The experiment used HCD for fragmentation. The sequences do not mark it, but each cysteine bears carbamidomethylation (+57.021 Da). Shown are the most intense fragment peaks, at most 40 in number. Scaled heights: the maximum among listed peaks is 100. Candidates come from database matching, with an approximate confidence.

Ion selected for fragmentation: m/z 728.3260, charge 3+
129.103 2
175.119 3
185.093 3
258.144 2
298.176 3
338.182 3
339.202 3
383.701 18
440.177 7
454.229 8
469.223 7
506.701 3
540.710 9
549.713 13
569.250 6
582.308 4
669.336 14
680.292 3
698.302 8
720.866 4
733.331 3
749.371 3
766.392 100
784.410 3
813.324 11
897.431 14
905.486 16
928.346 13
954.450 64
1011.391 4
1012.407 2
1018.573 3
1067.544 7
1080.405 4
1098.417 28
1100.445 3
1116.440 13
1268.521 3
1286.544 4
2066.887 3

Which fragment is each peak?
175.119,y1+
338.182,y2+
469.223,y3+
582.308,y4+
669.336,y5+
766.392,y6+
383.701,y6++
897.431,y7+
954.450,y8+
1067.544,y9+
339.202,b4+
454.229,b5+
569.250,b6+
698.302,b7+
813.324,b8+
928.346,b9+
1116.440,b11+
1286.544,b13+
749.371,y6-NH3+
680.292,b7-H2O+
1011.391,b10-H2O+
1098.417,b11-H2O+
1268.521,b13-H2O+
185.093,int. PS
258.144,int. SIG
298.176,int. PSL

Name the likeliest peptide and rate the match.
PAGLDDEDDTSIGMPSLMYR
Posterior probability: 99%